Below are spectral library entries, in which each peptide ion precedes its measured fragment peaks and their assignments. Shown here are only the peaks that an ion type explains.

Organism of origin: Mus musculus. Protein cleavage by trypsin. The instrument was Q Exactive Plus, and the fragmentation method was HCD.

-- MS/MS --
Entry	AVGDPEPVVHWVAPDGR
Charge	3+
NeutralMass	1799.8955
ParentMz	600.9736
(143.118,1.00) (a2);
(159.091,0.72) (immonium W);
(171.113,0.45) (b2);
(175.119,0.34) (y1);
(228.133,0.16) (b3);
(232.140,0.48) (y2);
(444.220,0.21) (y4);
(469.236,0.15) (y8²⁺);
(515.254,0.20) (y5);
(614.324,0.29) (y6);
(616.829,0.61) (y11²⁺);
(729.878,0.26) (y13²⁺);
(800.405,0.40) (y7);
(937.460,0.43) (y8);
(1232.655,0.31) (y11)
Probability: 0.99